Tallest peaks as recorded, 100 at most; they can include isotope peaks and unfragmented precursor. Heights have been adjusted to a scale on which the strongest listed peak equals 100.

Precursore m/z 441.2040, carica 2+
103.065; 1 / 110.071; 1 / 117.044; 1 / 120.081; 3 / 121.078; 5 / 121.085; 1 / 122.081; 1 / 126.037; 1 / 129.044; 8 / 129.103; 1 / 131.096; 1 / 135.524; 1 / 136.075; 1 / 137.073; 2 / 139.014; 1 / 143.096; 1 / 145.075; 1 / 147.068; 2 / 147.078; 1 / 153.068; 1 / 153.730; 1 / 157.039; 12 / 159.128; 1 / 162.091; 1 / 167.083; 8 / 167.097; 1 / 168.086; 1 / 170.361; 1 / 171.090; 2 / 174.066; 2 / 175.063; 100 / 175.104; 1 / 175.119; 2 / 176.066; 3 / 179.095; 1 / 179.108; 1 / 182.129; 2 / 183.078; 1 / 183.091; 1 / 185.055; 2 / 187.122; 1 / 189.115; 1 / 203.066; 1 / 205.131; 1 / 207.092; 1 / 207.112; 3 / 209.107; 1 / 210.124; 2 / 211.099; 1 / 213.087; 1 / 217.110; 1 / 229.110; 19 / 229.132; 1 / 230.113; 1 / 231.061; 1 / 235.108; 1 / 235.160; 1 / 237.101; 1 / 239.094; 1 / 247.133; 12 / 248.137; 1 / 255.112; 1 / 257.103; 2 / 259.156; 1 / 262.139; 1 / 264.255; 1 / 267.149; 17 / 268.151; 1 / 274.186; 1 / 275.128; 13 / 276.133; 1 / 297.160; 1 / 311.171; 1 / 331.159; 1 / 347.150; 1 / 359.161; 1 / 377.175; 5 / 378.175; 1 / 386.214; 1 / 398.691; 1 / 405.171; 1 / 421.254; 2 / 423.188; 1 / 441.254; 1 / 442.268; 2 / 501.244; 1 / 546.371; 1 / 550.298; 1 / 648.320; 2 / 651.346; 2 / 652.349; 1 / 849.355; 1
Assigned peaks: immonium F (120.081), immonium F iso1 (121.085), y1 (175.119), a2 (203.066), b2 (231.061), y2 (274.186), y3 (421.254), y4 (550.298), y5 (651.346), y5 iso1 (652.349)
Shortlist:
* DDTEFVR (confidence 0.90)
Modified residues: none
Molecular formula: C37H56N10O15
Calculated monoisotopic mass: 880.3927 Da
Precursor mass error: +0.9 ppm
Matched intensity: 5%
Bond coverage: 5 of 6
Observed mass: 880.393 Da
Residues whose order the peaks leave open: none

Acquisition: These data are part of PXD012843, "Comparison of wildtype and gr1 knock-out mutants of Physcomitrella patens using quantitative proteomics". The sample under study is from Physcomitrium patens. Recorded for this sample: material: protonema; treatment: low light; mixed genotypes: wild type background (plastid roGFP2 sensor line) and gr1 knockout. Proteolysis: trypsin. Mass spectrometer Q Exactive, fragmentation HCD.